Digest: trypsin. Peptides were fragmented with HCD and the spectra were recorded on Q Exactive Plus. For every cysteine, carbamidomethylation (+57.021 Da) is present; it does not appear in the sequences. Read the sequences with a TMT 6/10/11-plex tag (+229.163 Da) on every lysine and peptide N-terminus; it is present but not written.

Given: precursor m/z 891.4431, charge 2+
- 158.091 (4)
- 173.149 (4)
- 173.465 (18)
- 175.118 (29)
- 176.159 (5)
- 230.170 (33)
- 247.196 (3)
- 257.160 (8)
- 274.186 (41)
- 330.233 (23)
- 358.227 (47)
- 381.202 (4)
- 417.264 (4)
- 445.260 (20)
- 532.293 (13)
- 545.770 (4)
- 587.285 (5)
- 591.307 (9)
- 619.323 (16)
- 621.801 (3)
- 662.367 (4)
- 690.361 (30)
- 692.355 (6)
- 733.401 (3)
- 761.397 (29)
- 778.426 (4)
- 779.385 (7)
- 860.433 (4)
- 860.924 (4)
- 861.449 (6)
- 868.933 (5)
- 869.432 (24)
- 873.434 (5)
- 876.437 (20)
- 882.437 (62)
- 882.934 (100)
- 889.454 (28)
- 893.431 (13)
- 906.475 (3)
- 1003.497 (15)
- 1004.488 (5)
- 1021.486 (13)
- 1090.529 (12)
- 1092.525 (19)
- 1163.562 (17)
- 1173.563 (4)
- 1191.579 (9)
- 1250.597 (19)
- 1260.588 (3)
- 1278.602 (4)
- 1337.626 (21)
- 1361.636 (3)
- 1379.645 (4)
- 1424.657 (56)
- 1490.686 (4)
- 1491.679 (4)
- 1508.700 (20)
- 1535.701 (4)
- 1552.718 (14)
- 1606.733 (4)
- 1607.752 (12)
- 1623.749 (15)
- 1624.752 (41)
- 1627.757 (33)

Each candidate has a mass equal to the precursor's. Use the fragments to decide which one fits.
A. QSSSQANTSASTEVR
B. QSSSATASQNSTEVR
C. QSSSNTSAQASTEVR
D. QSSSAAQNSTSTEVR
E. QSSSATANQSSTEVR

Answer: D
Matched b and y fragment ions: 16 for A, 18 for B, 17 for C, 26 for D and 18 for E.

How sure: 0.99
Explained peaks:
882.934  parent-17^2
882.437  parent-18^2
1424.657  y14
358.227  b1
274.186  y2
230.170  intact tag
690.361  b5
175.118  y1
761.397  b6
889.454  b7
330.233  a1
1337.626  y13
1508.700  b13
445.260  b2
1092.525  y10
1250.597  y12
1163.562  y11
619.323  b4
1003.497  b8
893.431  y8
1021.486  y9
532.293  b3
1607.752  b14
1090.529  b9
1191.579  b10
591.307  y5
257.160  y2-17
779.385  y7
692.355  y6
1491.679  b13-17
662.367  a5
158.091  y1-17
1173.563  b10-18
417.264  a2
1278.602  b11
1379.645  b12
1490.686  b13-18
733.401  a6
1260.588  b11-18
1361.636  b12-18